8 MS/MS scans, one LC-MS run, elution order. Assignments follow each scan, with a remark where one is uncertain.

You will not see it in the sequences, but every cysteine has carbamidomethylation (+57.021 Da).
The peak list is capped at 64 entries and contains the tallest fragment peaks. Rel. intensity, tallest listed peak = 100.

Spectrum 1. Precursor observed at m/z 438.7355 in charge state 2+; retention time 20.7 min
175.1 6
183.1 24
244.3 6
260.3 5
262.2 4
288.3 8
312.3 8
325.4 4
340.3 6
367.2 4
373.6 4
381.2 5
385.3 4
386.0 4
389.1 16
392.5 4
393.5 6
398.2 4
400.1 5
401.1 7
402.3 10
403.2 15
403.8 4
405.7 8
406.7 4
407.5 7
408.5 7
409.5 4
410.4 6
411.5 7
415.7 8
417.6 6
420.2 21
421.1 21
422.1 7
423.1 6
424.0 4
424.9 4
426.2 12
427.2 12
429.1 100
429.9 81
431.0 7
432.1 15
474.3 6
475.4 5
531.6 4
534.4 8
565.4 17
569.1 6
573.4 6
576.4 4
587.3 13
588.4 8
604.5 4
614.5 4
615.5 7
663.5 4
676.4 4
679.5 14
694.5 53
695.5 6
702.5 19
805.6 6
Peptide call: no peptide assigned

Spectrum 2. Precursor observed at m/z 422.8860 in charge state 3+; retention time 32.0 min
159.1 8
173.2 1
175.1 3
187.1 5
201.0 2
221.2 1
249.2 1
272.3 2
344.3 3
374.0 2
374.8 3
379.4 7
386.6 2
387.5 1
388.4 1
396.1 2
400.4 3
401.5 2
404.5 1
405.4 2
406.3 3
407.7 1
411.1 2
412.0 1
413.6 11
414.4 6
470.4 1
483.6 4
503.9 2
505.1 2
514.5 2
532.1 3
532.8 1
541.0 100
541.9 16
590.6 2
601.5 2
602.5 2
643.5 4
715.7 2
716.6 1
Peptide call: SVDIHDSIQPR
Match confidence: 60%
Could also be: anything else, probability 40%
Peaks accounted for: 159.1 [a2] | 175.1 [y1] | 187.1 [b2] | 272.3 [y2] | 400.4 [y3] | 483.6 [y8++] | 541.0 [y9++]

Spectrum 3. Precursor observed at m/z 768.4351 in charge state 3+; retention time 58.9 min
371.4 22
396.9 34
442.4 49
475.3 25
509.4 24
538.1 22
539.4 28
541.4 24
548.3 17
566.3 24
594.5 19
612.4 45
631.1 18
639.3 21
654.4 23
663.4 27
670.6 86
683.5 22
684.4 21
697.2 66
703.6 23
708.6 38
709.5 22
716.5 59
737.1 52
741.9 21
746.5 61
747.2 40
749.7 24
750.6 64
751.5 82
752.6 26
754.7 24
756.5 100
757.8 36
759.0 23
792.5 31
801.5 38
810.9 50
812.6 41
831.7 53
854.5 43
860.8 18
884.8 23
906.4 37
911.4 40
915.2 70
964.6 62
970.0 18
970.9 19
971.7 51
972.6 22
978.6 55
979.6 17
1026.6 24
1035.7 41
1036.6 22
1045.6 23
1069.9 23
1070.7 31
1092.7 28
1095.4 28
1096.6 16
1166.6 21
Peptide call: IVQGLGVM[Oxidation]PPKAGQTITVAAHAK
Match confidence: 35%
Could also be: anything else, probability 65%
Peaks accounted for: 639.3 [a7 or y13-H2O++] | 747.2 [b15++] | 854.5 [b17++] | 911.4 [y9 or b9] | 1095.4 [y22++]

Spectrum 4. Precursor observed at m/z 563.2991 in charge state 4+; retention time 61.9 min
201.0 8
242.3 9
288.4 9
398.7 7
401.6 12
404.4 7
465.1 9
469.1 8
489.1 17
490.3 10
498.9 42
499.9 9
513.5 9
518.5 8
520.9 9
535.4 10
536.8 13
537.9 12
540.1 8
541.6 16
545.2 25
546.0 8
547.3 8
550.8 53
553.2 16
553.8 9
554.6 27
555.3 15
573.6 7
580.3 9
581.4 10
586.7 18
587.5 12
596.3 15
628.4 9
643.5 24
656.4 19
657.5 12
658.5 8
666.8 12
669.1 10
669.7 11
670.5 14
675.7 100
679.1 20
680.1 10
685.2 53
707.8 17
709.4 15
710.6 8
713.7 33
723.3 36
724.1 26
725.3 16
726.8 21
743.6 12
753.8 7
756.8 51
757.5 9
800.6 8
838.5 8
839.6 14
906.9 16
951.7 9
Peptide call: unidentified

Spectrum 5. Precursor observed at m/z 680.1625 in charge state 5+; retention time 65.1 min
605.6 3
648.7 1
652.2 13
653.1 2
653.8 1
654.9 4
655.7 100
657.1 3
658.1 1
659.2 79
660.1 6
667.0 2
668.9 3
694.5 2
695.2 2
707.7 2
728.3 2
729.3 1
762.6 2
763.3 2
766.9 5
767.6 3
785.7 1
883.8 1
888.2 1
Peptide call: no confident match

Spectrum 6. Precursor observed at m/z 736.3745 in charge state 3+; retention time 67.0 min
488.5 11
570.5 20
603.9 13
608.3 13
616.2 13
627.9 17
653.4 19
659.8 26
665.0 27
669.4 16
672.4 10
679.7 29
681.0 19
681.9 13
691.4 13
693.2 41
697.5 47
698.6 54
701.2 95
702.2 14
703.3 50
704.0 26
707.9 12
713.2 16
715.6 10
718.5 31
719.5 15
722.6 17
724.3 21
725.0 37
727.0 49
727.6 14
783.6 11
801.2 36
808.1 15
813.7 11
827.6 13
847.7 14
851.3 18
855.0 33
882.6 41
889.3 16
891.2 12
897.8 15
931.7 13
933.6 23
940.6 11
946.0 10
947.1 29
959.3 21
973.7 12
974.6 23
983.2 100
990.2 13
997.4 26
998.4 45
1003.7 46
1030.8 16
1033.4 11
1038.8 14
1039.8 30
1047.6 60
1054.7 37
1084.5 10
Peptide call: unidentified

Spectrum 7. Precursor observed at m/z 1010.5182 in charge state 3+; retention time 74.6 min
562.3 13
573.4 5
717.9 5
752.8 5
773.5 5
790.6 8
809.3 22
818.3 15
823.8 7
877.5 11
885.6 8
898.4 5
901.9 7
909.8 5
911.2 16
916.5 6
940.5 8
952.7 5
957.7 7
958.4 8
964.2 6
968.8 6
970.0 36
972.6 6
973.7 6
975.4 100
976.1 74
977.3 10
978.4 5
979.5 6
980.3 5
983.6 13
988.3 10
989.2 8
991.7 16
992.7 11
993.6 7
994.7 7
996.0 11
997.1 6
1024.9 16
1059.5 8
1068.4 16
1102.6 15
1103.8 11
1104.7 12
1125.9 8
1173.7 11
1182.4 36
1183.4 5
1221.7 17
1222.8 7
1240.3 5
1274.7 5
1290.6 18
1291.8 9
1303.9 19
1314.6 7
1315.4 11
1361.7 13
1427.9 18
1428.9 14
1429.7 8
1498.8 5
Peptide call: unknown

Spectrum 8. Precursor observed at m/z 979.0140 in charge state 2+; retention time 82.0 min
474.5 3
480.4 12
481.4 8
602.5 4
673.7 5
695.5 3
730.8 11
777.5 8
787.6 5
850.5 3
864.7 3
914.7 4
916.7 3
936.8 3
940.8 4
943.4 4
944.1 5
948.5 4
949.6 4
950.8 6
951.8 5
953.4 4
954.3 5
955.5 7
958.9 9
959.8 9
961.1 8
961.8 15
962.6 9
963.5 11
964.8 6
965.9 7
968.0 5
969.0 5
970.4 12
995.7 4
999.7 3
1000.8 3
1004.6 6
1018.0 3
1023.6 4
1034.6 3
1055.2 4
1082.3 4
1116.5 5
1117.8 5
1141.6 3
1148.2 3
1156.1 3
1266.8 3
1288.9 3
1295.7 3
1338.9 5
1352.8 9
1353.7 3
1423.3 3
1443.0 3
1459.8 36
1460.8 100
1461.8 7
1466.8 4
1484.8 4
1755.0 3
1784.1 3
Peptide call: GLLTIPMDNTEVAQWLR
Match confidence: 80%
Could also be: anything else, probability 20%
Peaks accounted for: 474.5 [y3] | 480.4 [b5-H2O] | 602.5 [y4] | 730.8 [y12++] | 955.5 [b9] | 970.4 [prec-H2O++] | 1116.5 [y9] | 1266.8 [b12-H2O] | 1459.8 [y12] | 1466.8 [b14-NH3] | 1755.0 [a16]

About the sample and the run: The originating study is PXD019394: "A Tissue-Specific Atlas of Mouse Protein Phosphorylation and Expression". The sample comes from Mus musculus. Experimental condition: run type: fraction series; material: brain; extract: whole proteome, in-gel tryptic digest; fraction: 3. Digested with trypsin. Fragmentation: CID; instrument: LTQ Orbitrap. Expect fragment mass errors of up to 0.5 m/z.